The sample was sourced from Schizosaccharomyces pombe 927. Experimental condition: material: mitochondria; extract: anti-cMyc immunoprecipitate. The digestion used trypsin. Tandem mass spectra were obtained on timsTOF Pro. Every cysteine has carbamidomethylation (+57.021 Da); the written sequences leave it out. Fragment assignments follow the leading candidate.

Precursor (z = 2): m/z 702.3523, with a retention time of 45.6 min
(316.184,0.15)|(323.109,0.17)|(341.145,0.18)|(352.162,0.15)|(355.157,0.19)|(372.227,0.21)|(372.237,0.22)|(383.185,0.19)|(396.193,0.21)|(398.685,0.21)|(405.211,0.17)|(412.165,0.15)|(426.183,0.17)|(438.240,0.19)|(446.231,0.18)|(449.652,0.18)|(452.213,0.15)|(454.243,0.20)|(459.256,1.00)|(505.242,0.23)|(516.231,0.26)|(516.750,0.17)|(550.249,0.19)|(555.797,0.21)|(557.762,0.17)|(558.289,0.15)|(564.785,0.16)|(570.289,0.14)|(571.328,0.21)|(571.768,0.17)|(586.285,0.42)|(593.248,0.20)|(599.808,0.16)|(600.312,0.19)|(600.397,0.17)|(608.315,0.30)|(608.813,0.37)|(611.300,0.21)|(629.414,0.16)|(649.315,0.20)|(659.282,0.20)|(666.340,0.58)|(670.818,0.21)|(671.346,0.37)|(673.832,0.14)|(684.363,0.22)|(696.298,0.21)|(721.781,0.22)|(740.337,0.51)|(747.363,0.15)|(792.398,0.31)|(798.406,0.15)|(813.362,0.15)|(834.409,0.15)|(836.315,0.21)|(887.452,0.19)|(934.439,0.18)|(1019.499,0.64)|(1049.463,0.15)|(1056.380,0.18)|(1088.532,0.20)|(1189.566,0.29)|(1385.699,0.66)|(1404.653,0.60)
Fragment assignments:
372.227	y3 +PQK
459.256	y4 +S
887.452	y8
1088.532	y10 +NS
1189.566	y11 +T
316.184	b3 +TLT
684.363	y6-NH3
798.406	y7-H2O
586.285	y11-H2O^2
570.289	b6-H2O
Possible peptides: {"TLTNSADELSPQK": "90%"}
Modified residues: none
Formula: C58H98N16O24
Precursor error: -2.8 ppm
Explained intensity: 19%
Backbone bonds with an ion: 5 of 12
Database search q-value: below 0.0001
Protein: CRAL-TRIO domain-containing protein C23B6.04c (SPCC23B6.04c, Q9UU99)
Location: 905-917